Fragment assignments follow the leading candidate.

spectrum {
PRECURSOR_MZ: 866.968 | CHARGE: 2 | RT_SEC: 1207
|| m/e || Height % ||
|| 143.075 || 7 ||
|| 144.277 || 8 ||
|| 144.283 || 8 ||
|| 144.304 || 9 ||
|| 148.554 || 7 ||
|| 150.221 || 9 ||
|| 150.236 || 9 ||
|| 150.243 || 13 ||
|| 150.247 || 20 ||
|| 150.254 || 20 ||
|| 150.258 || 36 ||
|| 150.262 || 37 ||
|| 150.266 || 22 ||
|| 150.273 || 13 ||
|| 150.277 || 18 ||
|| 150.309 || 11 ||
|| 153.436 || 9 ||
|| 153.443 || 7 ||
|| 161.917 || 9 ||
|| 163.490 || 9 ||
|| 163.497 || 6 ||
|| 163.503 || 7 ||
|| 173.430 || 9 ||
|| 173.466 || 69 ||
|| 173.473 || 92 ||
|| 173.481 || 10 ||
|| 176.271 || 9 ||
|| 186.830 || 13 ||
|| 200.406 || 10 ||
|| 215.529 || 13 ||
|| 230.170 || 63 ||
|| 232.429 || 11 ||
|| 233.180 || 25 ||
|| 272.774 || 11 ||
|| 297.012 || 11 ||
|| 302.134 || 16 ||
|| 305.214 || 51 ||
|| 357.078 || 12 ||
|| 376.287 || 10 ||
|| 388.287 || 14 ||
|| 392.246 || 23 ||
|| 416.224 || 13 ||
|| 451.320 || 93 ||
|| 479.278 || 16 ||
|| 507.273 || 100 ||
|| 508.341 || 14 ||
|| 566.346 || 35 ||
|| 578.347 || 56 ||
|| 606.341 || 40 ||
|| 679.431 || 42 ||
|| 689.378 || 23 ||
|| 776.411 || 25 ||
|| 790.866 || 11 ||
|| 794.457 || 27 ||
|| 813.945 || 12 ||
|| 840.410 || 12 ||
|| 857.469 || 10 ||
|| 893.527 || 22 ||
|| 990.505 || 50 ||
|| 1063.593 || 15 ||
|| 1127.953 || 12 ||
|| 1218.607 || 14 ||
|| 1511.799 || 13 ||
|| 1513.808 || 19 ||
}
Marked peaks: internal SVD = 302.134, tag ion = 305.214, b1 = 392.246, y1 = 451.320, a2 = 479.278, b2 = 507.273, y2 = 566.346, a3 = 578.347, b3 = 606.341, y3 = 679.431, b4-64 = 689.378, b5-64 = 776.411, y4 = 794.457, b5 = 840.410, y5 = 893.527, b7-64 = 990.505, y7-64 = 1063.593, b9-64 = 1218.607
Proposed peptide: [iTRAQ8plex]-SDVM[Oxidation]SVDIDK[iTRAQ8plex] - almost certain
Modified residues: an iTRAQ 8-plex tag on the N-terminus, oxidation on M4 and an iTRAQ 8-plex tag on K10; Elemental formula: C59[13C]14H125N17[15N]2O26S; Monoisotopic mass: 1731.9174 Da; Intensity explained: 46%; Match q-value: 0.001; Protein's organism: Saccharomyces cerevisiae; Order not fixed by the main ion series: M4-S5

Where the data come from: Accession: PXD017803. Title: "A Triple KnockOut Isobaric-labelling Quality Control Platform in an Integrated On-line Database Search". The biological material was derived from Saccharomyces cerevisiae. Cleaved with trypsin. The fragmentation method was HCD.